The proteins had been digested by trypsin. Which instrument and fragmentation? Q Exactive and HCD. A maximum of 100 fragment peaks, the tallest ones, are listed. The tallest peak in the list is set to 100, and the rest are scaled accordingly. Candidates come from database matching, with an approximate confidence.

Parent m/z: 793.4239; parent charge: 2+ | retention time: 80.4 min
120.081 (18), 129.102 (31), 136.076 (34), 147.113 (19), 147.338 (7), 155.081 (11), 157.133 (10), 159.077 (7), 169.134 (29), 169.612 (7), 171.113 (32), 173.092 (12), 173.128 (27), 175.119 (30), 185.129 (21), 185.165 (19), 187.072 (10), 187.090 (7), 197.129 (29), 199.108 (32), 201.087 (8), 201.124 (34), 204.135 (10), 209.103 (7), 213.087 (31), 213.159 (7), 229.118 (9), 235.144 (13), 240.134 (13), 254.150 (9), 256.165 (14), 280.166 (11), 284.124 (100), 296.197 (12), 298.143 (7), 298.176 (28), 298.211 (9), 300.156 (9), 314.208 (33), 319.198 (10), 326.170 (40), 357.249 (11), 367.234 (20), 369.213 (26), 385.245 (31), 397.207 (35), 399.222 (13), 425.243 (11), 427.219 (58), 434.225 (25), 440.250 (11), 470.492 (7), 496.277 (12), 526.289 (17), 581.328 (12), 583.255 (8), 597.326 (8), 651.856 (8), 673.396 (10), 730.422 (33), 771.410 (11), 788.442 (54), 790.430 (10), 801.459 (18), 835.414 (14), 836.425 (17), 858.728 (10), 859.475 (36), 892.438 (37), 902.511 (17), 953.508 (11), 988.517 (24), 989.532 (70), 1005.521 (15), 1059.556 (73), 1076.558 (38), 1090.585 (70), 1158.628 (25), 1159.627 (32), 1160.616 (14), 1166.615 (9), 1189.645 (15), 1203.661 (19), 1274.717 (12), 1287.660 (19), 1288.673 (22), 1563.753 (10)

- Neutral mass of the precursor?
  It is 1584.833 Da, since (m/z − 1.00728) × 2 gives that value.

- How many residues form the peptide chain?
  Length: 17 residues.

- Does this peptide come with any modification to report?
  None to report.

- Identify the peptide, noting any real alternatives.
  PDALIALGGGSSIDATK 99%

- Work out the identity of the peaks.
  m/z 147.11: y1
m/z 319.20: y3
m/z 434.23: y4
m/z 835.41: y9
m/z 892.44: y10
m/z 1005.52: y11
m/z 1076.56: y12
m/z 1189.65: y13
m/z 213.09: b2
m/z 284.12: b3
m/z 397.21: b4
m/z 581.33: b6
m/z 129.10: y1-H2O
m/z 369.21: a4

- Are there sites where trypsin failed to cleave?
  Zero.

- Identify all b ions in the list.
  b2, b3, b4 and b6.

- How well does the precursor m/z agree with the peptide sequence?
  Taking 793.4252 as the calculated m/z, the error equals -1.7 ppm.